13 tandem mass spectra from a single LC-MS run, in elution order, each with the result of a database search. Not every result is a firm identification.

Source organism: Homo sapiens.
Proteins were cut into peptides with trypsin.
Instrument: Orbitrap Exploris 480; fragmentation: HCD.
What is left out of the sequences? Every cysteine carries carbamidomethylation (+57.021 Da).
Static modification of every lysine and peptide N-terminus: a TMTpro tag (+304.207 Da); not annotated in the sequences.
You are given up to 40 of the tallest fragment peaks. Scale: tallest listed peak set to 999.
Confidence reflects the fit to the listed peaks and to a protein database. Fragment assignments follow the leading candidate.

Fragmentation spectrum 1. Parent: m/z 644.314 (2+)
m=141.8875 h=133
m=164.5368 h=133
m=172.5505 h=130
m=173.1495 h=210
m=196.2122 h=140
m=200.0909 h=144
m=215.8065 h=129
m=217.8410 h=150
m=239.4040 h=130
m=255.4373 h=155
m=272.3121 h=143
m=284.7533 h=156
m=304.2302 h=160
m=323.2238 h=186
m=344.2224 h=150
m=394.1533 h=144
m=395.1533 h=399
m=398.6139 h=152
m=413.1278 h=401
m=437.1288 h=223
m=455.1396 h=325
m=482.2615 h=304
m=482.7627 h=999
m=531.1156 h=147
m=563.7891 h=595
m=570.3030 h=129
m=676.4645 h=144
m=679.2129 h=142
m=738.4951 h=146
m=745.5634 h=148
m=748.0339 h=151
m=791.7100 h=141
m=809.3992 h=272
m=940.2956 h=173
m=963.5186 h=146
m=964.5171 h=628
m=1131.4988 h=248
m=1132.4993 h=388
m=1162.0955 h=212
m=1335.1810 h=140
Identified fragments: no assignments
Best hit: unknown

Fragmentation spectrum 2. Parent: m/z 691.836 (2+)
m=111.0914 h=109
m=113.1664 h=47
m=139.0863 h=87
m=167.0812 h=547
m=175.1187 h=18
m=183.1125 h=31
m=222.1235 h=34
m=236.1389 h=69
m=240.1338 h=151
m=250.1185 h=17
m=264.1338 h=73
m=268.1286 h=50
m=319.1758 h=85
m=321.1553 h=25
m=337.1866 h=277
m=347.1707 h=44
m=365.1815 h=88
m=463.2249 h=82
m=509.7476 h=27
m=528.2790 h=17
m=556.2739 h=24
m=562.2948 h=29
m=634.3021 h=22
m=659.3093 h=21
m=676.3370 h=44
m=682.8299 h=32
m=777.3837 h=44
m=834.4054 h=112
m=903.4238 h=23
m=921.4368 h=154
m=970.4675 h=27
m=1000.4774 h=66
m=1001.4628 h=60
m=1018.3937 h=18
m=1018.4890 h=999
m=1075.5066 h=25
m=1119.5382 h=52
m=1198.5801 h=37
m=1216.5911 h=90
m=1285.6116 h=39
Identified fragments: no assignments
Best hit: no reliable match

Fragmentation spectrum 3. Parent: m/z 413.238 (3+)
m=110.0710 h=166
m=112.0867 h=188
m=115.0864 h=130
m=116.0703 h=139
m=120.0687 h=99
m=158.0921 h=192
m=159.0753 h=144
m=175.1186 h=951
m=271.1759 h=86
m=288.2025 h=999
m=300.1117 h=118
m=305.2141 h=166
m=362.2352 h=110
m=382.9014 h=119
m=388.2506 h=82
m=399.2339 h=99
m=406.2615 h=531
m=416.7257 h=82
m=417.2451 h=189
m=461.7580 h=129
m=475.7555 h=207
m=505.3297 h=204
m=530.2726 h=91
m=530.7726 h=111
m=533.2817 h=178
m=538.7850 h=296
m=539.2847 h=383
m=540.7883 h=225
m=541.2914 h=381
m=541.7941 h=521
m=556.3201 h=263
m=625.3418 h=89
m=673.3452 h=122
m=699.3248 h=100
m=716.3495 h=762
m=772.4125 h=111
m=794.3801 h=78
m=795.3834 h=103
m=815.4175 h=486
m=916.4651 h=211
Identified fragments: 112.09 Imm-R-17, 158.09 y1-17, 175.12 y1, 271.18 y2-17, 288.20 y2, 305.21 tag ion, 399.23 y3-18, 406.26 b1, 416.73 y6^2, 417.25 y3, 475.76 b5^2, 505.33 b2, 556.32 y4-17, 716.35 y5-17, 815.42 y6-17
Best hit: TVCREIR 90%
Mods: only the fixed ones; Intensity explained: 56%; Cleavages seen: 5 of 6; Protein: Clusterin (CLU, P10909); Position in protein: 283-289; Stretches of unproven order: C3-R4

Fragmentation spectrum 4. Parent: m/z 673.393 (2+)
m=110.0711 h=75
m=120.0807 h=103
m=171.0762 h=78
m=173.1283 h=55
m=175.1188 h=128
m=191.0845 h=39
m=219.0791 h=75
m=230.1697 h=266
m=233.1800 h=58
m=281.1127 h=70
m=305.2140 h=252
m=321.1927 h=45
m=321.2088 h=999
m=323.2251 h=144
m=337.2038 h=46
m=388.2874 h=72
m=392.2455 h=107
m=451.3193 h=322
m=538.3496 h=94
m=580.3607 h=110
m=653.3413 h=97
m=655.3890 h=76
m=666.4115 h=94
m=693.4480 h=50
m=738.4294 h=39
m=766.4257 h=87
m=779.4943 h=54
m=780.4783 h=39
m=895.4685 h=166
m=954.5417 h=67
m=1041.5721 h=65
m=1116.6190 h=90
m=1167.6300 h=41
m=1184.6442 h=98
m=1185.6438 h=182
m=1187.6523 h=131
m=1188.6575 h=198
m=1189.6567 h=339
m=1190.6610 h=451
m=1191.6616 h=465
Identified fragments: 305.21 tag ion, 392.25 b1, 451.32 y1, 538.35 y2, 780.48 y4, 895.47 b6, 954.54 y6
Best hit: SSSEISK 30%; SSDTISK 10%

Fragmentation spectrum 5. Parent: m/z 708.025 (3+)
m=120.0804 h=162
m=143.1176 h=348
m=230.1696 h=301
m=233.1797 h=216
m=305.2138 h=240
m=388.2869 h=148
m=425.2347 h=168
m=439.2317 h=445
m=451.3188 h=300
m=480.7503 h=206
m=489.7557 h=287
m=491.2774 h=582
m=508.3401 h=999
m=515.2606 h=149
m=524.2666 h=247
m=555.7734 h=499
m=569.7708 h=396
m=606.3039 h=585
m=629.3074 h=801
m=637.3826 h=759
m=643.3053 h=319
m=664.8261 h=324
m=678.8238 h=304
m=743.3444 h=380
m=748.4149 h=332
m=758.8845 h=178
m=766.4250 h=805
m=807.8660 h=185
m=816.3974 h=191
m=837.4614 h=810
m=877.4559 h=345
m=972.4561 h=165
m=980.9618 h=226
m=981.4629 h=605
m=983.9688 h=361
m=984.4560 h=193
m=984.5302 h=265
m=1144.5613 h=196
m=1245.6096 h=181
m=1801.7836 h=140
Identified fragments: 305.21 tag ion, 451.32 y1, 508.34 y2, 637.38 y3, 748.41 y4-18, 766.43 y4
Best hit: MPVCYQCLEEGK 80%

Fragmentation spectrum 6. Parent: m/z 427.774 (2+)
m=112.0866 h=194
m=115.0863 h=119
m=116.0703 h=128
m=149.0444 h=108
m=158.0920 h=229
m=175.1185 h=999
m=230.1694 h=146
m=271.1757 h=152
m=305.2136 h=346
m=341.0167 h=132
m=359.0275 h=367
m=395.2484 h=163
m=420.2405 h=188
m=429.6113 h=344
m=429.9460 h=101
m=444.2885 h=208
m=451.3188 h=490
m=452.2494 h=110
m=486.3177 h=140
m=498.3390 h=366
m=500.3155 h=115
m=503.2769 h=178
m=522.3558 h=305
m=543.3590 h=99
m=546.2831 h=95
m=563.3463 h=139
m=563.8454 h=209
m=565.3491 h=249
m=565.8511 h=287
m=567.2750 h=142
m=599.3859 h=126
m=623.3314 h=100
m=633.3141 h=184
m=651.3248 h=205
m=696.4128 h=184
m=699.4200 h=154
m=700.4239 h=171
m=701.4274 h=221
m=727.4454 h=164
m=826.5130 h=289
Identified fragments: no assignments
Best hit: unknown

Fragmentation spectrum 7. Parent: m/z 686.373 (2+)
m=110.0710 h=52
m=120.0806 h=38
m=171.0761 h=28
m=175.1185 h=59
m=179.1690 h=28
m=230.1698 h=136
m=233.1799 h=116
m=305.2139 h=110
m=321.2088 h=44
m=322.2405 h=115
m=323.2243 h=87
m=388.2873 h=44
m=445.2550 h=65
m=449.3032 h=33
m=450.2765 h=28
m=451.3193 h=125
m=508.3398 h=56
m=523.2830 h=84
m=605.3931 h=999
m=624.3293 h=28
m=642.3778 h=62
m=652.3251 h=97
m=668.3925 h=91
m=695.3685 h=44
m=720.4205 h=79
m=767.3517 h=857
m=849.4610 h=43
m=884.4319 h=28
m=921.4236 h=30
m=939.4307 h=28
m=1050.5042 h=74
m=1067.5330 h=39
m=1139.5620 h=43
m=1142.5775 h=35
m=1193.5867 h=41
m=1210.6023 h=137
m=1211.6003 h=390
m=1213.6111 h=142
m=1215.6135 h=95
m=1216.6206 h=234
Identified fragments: no assignments
Best hit: unknown

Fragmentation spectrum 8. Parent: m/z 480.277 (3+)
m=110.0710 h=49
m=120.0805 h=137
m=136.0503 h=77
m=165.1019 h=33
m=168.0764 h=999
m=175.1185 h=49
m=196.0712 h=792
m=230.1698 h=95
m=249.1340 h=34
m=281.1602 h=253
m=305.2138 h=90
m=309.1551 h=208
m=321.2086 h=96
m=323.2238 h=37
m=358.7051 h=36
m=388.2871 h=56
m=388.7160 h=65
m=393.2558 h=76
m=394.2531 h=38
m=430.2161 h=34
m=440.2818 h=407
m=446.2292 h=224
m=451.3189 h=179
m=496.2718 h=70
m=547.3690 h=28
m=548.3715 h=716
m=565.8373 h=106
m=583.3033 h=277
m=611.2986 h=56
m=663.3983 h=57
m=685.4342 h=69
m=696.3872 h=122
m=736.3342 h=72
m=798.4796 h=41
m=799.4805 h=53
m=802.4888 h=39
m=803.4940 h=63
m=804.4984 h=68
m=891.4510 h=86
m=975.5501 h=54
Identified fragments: 305.21 tag ion, 451.32 y1, 548.37 y2, 663.40 y3, 891.45 b5
Best hit: TSPWDPK 50%

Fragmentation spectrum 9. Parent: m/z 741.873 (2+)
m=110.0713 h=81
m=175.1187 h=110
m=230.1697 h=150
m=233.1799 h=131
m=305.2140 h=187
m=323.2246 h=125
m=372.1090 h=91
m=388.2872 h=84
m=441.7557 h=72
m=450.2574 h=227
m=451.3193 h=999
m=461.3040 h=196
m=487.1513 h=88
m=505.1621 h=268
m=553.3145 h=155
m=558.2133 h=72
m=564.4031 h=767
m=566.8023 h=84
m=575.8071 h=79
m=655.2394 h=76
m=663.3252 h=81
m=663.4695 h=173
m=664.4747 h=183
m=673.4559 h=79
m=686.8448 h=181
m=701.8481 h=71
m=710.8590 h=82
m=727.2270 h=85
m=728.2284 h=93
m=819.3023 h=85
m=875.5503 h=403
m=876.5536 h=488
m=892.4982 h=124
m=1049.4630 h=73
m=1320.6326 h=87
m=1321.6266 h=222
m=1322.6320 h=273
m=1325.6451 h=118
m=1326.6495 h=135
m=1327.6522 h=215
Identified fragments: no assignments
Best hit: none found

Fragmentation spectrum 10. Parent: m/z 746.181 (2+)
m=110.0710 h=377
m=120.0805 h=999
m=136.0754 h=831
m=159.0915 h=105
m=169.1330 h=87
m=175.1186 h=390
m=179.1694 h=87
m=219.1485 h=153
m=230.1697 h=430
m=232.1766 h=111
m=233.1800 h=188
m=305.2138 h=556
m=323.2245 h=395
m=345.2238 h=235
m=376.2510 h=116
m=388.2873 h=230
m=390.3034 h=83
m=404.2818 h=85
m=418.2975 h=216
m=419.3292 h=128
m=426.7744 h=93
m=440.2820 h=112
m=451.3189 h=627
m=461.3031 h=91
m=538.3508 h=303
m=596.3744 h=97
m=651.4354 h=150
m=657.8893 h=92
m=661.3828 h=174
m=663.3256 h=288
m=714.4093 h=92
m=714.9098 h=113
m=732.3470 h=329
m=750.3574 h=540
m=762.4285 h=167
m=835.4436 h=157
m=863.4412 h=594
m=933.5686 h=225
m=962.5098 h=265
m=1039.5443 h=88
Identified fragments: no assignments
Best hit: unidentified

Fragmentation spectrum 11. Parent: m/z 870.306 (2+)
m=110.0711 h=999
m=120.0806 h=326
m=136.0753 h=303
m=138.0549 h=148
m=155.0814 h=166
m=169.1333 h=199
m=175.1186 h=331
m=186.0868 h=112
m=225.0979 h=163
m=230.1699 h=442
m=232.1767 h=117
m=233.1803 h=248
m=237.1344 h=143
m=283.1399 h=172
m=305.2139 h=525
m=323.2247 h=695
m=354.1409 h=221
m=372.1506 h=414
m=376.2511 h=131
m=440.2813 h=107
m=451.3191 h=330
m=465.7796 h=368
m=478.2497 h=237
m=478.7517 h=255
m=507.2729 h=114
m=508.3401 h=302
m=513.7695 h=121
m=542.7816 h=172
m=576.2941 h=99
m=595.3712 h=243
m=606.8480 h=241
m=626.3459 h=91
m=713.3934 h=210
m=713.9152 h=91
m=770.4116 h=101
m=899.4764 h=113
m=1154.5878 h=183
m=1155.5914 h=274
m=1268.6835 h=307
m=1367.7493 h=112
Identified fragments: no assignments
Best hit: no reliable match

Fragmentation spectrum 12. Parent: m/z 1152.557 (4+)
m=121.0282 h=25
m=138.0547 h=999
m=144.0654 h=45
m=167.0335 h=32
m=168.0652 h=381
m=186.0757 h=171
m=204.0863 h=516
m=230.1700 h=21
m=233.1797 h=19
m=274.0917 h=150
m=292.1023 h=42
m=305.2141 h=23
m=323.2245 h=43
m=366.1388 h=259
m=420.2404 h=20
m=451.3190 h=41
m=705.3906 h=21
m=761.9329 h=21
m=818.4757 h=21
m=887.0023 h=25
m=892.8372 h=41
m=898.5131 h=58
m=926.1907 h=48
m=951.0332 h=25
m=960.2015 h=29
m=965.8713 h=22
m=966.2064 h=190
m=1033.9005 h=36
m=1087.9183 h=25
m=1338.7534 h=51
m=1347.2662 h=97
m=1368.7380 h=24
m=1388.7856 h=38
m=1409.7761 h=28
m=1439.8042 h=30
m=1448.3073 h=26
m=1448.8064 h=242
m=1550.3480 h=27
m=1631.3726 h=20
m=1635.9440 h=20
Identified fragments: no assignments
Best hit: no reliable match

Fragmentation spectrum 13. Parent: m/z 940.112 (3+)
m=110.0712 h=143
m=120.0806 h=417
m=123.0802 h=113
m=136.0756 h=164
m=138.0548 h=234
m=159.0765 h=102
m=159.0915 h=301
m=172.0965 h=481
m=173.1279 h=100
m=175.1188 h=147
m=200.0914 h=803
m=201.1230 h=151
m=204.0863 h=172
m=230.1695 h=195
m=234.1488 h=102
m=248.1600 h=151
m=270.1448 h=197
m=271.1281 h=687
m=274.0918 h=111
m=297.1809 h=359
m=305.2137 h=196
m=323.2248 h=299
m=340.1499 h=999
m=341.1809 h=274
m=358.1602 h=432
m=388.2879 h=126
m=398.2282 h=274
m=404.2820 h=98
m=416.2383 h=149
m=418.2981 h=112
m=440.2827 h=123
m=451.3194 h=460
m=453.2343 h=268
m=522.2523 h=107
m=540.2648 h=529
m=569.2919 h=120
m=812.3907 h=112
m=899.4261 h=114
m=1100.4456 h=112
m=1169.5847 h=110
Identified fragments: no assignments
Best hit: unidentified